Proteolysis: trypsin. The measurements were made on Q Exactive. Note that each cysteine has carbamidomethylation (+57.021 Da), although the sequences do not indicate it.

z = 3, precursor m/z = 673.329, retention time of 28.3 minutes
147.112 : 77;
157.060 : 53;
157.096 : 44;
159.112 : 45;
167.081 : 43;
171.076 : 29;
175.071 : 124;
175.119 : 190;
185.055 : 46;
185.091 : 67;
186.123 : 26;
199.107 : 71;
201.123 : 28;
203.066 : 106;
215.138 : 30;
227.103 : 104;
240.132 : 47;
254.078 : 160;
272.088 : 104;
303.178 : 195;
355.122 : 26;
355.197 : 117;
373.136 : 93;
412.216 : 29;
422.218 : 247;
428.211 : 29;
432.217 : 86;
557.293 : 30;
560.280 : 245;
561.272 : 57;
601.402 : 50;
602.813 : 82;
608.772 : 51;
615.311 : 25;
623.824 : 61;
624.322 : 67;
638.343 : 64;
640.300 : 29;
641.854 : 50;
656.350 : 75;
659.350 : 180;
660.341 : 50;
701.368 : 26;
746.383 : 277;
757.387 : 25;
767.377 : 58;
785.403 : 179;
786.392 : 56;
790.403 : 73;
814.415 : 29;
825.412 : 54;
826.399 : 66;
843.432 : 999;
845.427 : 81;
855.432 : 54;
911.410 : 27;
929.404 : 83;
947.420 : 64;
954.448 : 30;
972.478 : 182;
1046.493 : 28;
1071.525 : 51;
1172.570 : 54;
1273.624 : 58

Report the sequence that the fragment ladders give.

Precursor at m/z 673.329 and 3+, hence neutral mass 2016.965 Da.

y ladder as read from the C-terminus, with water plus a proton (19.018) as the base:
y1 175.119: +156.101 = R
y2 303.178: +128.059 = Q
y3 432.217: +129.039 = E
y4 560.280: +128.063 = Q
y5 659.350: +99.070 = V
y6 746.383: +87.033 = S
y7 843.432: +97.049 = P
y8 972.478: +129.046 = E
y? 1273.624: +301.146 = a gap of unknown composition
How far from the last y ion to MH+? 744.35 = a gap of unknown composition

Beginning at a proton (1.007), read the b ions from the N-terminus:
b2 203.066: +202.059 = possibly A + M, or D + S
b? 947.420: +744.354 = a gap of unknown composition
b? 1046.493: +99.073 = V

b 203.066 plus y 1273.624 differs from the neutral mass plus two protons by 542.29 = a gap of unknown composition
b 947.420 plus y 1273.624 differs from the neutral mass plus two protons by 202.06 = possibly A + M, or D + S

So far the sequence reads [202.059][542.29][202.06]VEPSVQEQR, with masses in place of the unread parts.

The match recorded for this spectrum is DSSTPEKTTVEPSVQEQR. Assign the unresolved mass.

- DS: calculated 202.059, observed 202.059
- STPEK: calculated 542.270, observed 542.29
- TT: calculated 202.095, observed 202.06
Whole peptide: calculated 2016.960 Da, measured 2016.965.

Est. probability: 99%
Identified fragments:
m/z 157.096: internal PS-CO
m/z 167.081: internal PS-H2O
m/z 175.071: a2
m/z 175.119: y1
m/z 185.055: b2-H2O
m/z 185.091: internal PS
m/z 199.107: internal TP
m/z 201.123: internal TV
m/z 203.066: b2
m/z 227.103: internal PE
m/z 272.088: b3-H2O
m/z 303.178: y2
m/z 355.197: internal PEK
m/z 373.136: b4-H2O
m/z 412.216: internal PSVQ
m/z 422.218: y7^2
m/z 432.217: y3
m/z 557.293: internal PEKTT
m/z 560.280: y4
m/z 659.350: y5
m/z 701.368: y12^2
m/z 746.383: y6
m/z 757.387: y13-NH3^2
m/z 814.415: y14^2
m/z 825.412: y7-H2O
m/z 826.399: y7-NH3
m/z 843.432: y7
m/z 929.404: b9-H2O
m/z 947.420: b9
m/z 954.448: y8-H2O
m/z 972.478: y8
m/z 1046.493: b10
m/z 1071.525: y9
m/z 1172.570: y10
m/z 1273.624: y11